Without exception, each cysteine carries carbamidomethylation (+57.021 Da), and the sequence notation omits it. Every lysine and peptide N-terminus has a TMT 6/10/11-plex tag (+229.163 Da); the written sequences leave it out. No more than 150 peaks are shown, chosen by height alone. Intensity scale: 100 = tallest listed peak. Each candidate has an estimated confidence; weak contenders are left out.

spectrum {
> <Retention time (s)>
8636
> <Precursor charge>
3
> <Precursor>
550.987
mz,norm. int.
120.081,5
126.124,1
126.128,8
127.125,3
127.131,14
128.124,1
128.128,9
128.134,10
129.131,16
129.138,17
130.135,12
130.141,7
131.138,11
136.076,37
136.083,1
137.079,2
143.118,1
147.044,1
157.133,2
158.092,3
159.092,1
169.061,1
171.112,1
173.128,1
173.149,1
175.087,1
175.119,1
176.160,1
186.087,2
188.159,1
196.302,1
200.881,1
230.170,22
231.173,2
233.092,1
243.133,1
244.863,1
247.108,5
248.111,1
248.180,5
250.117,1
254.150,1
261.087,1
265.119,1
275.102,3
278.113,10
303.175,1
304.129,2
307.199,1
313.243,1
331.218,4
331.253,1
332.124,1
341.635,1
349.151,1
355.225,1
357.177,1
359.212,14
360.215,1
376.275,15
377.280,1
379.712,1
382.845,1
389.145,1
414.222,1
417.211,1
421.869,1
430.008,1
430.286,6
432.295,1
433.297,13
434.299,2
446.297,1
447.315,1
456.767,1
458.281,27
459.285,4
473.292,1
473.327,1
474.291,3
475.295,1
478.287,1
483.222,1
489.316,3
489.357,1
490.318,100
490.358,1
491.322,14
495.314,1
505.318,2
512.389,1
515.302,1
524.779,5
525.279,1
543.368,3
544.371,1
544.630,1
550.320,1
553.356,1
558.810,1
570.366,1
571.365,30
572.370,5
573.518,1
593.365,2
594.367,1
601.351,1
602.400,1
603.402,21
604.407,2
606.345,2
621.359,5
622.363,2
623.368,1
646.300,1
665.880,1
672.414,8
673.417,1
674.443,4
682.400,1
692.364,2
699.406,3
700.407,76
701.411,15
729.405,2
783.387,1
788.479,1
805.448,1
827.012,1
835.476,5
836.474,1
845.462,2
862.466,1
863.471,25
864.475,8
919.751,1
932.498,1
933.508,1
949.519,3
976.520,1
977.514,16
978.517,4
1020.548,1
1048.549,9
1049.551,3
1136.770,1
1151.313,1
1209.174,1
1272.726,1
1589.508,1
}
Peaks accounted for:
- 126.12: reporter ion
- 126.13: reporter ion
- 127.13: reporter ion
- 127.13: reporter ion
- 128.12: reporter ion
- 128.13: reporter ion
- 128.13: reporter ion
- 129.13: reporter ion
- 129.14: reporter ion
- 130.14: reporter ion
- 130.14: reporter ion
- 131.14: reporter ion
- 136.08: immonium Y
- 137.08: immonium Y isotope
- 143.12: int IG-CO
- 158.09: int NA-CO
- 171.11: int IG
- 186.09: int NA
- 230.17: whole tag
- 231.17: whole tag isotope
- 243.13: int LE
- 250.12: int YN-CO
- 278.11: int YN
- 331.22: a1
- 349.15: int YNA
- 359.21: b1
- 360.22: b1 isotope
- 376.28: y1
- 377.28: y1 isotope
- 430.29: a2
- 433.30: y2
- 434.30: y2 isotope
- 458.28: b2
- 459.29: b2 isotope
- 473.29: y3-NH3
- 490.32: y3
- 491.32: y3 isotope
- 543.37: a3
- 544.37: a3 isotope
- 553.36: b3-H2O
- 571.37: b3
- 572.37: b3 isotope
- 603.40: y4
- 604.41: y4 isotope
- 672.41: a4
- 673.42: a4 isotope
- 674.44: y5
- 682.40: b4-H2O
- 700.41: b4
- 701.41: b4 isotope
- 788.48: y6
- 835.48: a5
- 836.47: a5 isotope
- 845.46: b5-H2O
- 863.47: b5
- 864.48: b5 isotope
- 949.52: a6
- 977.51: b6
- 978.52: b6 isotope
- 1048.55: b7
- 1049.55: b7 isotope
First choice: EVLEYNAIGGK (0.99)
Mods: only the fixed ones | Monoisotopic mass: 1649.9394 Da | Protein: Farnesyl pyrophosphate synthase (FDPS, P14324) | Measured neutral mass: 1649.939 Da

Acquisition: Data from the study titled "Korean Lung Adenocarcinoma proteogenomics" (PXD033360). Source organism: Homo sapiens. The sample: material: lung tissue; clinical group: never-smoker lung adenocarcinoma without EGFR or ALK alteration; extract: tryptic peptides, high-pH reversed-phase fraction, global proteome; fraction: 15. For digestion, trypsin was used. Instrument and fragmentation method: Q Exactive, HCD.